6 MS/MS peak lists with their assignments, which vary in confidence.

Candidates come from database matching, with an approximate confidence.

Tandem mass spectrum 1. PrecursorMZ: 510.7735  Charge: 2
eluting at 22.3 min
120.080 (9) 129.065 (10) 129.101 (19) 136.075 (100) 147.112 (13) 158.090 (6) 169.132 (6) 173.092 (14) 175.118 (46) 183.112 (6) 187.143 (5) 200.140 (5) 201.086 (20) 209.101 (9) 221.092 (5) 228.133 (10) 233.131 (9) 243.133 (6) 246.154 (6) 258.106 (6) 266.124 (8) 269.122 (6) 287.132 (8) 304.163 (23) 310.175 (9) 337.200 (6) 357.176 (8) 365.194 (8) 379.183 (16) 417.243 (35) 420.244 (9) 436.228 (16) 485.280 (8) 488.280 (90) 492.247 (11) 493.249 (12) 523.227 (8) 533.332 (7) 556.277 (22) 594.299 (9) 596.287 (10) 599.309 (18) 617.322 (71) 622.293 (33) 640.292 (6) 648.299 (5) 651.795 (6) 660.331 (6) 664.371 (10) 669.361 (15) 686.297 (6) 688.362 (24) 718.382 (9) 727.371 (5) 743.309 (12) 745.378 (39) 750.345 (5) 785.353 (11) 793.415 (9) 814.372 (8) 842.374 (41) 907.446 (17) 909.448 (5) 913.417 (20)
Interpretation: INEMITTAK
Confidence: 0.90
Theoretical neutral mass: 1019.5321 Da; Observed mass: 1019.532 Da
Labelled peaks: y(1) = 147.112 | y(4) = 420.244 | y(5) = 533.332 | y(6) = 664.371 | y(7) = 793.415 | y(8) = 907.446 | b(2) = 228.133 | b(3) = 357.176 | y(1)-H2O = 129.101 | a(2) = 200.140

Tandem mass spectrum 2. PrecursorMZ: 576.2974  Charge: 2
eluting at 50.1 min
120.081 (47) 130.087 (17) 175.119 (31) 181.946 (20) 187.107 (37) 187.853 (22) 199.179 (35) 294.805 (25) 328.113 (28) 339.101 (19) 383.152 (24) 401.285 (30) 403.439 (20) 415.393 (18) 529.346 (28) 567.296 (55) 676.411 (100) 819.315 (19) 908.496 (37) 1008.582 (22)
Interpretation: QDTMFQLLR
Confidence: 0.95
Theoretical neutral mass: 1150.5805 Da; Observed mass: 1150.580 Da
Labelled peaks: y(1) = 175.119 | y(3) = 401.285 | y(4) = 529.346 | y(5) = 676.411 | y(7) = 908.496 | b(3)-NH3 = 328.113 | precursor-H2O++ = 567.296 | immonium F = 120.081

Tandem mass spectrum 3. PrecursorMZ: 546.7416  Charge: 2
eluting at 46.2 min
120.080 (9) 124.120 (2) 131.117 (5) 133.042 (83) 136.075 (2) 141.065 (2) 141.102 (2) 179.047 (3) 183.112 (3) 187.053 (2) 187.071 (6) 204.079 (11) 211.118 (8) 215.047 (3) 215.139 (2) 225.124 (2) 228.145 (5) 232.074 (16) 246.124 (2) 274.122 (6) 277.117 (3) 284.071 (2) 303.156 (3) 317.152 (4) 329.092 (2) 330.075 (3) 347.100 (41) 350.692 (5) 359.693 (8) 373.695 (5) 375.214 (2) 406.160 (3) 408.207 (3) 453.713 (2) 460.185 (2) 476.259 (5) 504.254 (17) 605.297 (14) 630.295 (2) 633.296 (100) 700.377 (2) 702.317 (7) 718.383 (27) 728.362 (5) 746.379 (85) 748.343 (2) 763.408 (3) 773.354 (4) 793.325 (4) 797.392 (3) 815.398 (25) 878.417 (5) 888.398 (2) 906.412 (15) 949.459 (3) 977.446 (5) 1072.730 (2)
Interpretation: not identified
Observed mass: 1091.469 Da

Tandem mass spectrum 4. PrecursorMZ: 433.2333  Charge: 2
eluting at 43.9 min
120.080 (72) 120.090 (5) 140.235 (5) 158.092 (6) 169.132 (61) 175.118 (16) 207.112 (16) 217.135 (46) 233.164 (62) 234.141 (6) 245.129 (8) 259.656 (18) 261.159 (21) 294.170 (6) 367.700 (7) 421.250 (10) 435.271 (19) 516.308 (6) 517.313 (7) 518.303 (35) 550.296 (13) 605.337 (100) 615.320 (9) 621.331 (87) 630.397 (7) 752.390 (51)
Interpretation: LMADLFR
Confidence: 0.90
Theoretical neutral mass: 864.4528 Da; Observed mass: 864.452 Da
Labelled peaks: y(1) = 175.118 | y(3) = 435.271 | y(4) = 550.296 | y(5) = 621.331 | b(2) = 245.129 | y(1)-NH3 = 158.092 | a(2) = 217.135 | LF-CO internal = 233.164 | LF internal = 261.159 | immonium F = 120.080

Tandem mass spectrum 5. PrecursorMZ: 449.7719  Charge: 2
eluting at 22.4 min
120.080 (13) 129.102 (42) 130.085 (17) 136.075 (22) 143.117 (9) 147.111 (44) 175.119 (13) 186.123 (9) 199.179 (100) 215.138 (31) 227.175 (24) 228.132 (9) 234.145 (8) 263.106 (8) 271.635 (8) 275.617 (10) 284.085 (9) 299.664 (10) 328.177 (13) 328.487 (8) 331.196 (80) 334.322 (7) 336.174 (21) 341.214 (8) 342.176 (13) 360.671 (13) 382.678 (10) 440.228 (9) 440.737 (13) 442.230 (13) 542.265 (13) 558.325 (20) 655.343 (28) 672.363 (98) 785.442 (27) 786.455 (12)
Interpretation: LLNVQPSK
Confidence: 0.95
Theoretical neutral mass: 897.5284 Da; Observed mass: 897.529 Da
Labelled peaks: y(1) = 147.111 | y(2) = 234.145 | y(3) = 331.196 | y(5) = 558.325 | y(6) = 672.363 | y(7) = 785.442 | b(2) = 227.175 | b(3) = 341.214 | y(1)-H2O = 129.102 | y(1)-NH3 = 130.085 | y(4)-NH3 = 442.230 | y(6)-NH3 = 655.343 | y(6)-NH3++ = 328.177 | a(2) = 199.179 | LN internal = 228.132 | NVQ internal = 342.176

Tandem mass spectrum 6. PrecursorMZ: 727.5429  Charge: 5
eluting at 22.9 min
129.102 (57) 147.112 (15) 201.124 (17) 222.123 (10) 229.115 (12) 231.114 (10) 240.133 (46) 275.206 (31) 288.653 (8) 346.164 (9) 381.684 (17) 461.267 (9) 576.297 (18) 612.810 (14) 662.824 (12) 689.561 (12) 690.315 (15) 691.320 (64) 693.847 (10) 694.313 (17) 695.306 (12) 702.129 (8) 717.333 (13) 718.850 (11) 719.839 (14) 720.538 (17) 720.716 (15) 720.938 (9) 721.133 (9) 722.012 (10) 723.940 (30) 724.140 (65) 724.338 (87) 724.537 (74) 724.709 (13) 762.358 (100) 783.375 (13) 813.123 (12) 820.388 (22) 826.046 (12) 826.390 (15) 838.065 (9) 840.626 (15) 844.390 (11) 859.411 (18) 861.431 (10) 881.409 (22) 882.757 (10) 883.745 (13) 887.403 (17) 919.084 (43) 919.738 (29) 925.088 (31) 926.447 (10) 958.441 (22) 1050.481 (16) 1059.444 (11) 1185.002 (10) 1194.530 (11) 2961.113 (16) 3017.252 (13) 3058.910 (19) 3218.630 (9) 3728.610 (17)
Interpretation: no peptide assigned
Observed mass: 3632.678 Da

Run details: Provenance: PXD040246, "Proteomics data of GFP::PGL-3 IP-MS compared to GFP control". Derived from Caenorhabditis elegans. Proteins were subjected to digestion with trypsin. The instrument was Orbitrap Exploris 480, and the fragmentation method was HCD.